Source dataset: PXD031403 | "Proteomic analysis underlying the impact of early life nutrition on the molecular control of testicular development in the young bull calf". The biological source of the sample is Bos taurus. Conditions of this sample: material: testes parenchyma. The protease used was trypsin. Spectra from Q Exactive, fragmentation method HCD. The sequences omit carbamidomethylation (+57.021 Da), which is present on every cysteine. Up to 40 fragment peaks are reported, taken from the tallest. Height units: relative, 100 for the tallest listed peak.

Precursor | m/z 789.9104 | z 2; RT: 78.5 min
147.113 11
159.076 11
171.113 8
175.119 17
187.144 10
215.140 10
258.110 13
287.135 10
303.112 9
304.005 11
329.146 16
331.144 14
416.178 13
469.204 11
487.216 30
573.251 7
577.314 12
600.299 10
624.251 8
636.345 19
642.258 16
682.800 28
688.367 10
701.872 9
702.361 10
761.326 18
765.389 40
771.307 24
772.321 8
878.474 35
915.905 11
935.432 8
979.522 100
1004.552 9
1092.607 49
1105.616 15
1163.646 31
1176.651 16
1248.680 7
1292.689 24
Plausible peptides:
* SAQEAITLENSFIR	0.99
Molecular formula: C68H111N19O24; Share of listed intensity explained: 65%; Cleavages seen: 9 of 13; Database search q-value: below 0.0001; Source protein: Alpha-mannosidase (MAN2A1, F1N7T2); Residues: 754-767; Measured neutral mass: 1577.806 Da; Residues the ladder does not order: S1-A2, N10-I13
Explained peaks:
m/z 159.076: b_2
m/z 175.119: y_1
m/z 187.144: IT-CO internal
m/z 215.140: IT internal
m/z 258.110: QE internal
m/z 287.135: b_3
m/z 329.146: AQE internal
m/z 416.178: b_4
m/z 469.204: b_5-H2O
m/z 487.216: b_5
m/z 600.299: b_6
m/z 636.345: y_5
m/z 701.872: y_12-H2O(2+)
m/z 702.361: y_12-NH3(2+)
m/z 765.389: y_6
m/z 878.474: y_7
m/z 979.522: y_8
m/z 1092.607: y_9
m/z 1163.646: y_10
m/z 1292.689: y_11